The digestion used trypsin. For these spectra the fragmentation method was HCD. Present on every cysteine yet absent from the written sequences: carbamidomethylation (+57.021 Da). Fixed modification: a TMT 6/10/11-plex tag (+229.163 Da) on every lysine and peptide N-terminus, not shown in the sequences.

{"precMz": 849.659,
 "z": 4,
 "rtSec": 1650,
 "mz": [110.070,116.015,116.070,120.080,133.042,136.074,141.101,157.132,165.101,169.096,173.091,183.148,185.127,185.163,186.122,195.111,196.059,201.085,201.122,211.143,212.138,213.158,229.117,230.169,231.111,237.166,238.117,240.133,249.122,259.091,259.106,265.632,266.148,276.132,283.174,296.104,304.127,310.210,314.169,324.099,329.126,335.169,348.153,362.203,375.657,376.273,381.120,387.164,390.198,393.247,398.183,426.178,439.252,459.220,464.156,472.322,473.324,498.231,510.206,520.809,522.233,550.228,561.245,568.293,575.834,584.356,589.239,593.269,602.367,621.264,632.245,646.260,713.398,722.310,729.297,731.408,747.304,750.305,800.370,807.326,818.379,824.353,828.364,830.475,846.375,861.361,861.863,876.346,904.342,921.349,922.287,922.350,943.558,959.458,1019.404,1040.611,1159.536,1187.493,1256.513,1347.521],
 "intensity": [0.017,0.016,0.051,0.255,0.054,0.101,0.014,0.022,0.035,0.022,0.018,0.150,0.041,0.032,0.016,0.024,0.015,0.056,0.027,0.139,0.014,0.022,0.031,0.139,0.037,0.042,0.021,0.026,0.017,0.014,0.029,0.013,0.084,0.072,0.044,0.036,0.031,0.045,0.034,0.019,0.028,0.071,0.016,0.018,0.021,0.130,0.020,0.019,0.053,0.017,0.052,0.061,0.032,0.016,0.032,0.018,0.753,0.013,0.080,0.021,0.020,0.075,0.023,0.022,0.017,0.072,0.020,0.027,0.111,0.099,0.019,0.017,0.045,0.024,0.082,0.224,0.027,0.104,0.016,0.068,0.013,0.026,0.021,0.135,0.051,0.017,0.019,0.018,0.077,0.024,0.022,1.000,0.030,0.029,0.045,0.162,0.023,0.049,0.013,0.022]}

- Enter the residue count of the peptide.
  It has 26 residues.

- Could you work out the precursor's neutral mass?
  3394.607 Da; that is (m/z − 1.00728) times 4.

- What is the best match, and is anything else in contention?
  CCAEGDPPACYGTVLAEFQPLVEEPK
Confidence: confident
Other possibilities: none in contention

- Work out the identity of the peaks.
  {"376.273": "y1", "473.324": "y2", "237.166": "y2^2", "602.367": "y3", "731.408": "y4", "830.475": "y5", "943.558": "y6", "1040.611": "y7", "520.809": "y7^2", "390.198": "b1", "550.228": "b2", "621.264": "b3", "750.305": "b4", "807.326": "b5", "922.350": "b6", "1019.404": "b7", "1187.493": "b9", "1347.521": "b10", "584.356": "y3-H2O", "713.398": "y4-H2O", "575.834": "y8-H2O^2", "904.342": "b6-H2O", "362.203": "a1", "522.233": "a2", "593.269": "a3", "722.310": "a4", "141.101": "internal PA-CO", "157.132": "internal LA-CO", "169.096": "internal PA", "173.091": "internal AE-CO", "183.148": "internal PL-CO", "185.127": "internal LA", "185.163": "internal VL-CO", "195.111": "internal PP", "201.085": "internal AE", "201.122": "internal TV", "211.143": "internal PL", "213.158": "internal VL", "229.117": "internal VE", "259.091": "internal EE", "266.148": "internal PPA", "276.132": "internal FQ", "296.104": "internal CY-CO", "310.210": "internal PLV", "314.169": "internal LAE", "324.099": "internal CY", "329.126": "internal PAC", "348.153": "internal AEF", "381.120": "internal CYG", "426.178": "internal PPAC", "439.252": "internal PLVE", "568.293": "internal PLVEE", "589.239": "internal PPACY", "646.260": "internal PPACYG", "120.080": "imm(F)", "133.042": "imm(C(cam))", "136.074": "imm(Y)", "230.169": "tag ion"}

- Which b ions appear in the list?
  b1, b2, b3, b4, b5, b6, b7, b9 and b10.

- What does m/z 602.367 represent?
  m/z 602.367 = y3; the last 3 residues (EPK), charge 1+.

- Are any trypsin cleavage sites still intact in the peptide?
  The peptide contains none.